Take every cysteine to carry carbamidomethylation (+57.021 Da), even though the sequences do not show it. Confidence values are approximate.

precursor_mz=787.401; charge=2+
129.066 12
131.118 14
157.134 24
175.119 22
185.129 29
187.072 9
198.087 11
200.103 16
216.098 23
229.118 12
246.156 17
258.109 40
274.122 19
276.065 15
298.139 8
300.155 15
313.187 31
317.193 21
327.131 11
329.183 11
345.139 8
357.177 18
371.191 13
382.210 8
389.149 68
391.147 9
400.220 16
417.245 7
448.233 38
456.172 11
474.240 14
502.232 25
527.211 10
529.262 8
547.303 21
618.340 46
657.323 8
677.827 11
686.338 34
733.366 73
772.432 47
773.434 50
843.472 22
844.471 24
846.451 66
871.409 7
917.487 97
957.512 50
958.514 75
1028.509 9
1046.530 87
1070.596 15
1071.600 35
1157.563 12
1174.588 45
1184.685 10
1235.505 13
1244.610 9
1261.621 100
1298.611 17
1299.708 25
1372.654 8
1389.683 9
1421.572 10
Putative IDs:
1) LAQSQEALDAVMAAR - 99%
Elemental formula: C65H112N20O23S | Calculated mass: 1572.7930 Da | Cleavages seen: 13 of 14 | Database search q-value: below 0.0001 | Measured neutral mass: 1572.787 Da | Order not shown by the fragments: L1-A2
Peak identities:
157.13	a2
175.12	y1
185.13	b2
187.07	int DA
198.09	int QS-H2O
200.10	int AQ
216.10	int QS
229.12	int LD
246.16	y2
258.11	int QE
274.12	int MAA
300.16	int ALD
313.19	b3
317.19	y3
327.13	int SQE-H2O
345.14	int SQE
371.19	int ALDA
382.21	b4-H2O
400.22	b4
448.23	y4
547.30	y5
618.34	y6
657.32	b6
686.34	y13-H2O++
733.37	y7
846.45	y8
917.49	y9
1046.53	y10
1157.56	y11-NH3
1174.59	y11
1261.62	y12
1372.65	y13-NH3
1389.68	y13

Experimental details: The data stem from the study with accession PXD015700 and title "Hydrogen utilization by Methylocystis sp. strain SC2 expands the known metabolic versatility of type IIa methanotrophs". Species: Methylocystis hydrogenophila. The sample: strain: SC2; material: cells. Digestion protease: trypsin. The instrument used was Q Exactive.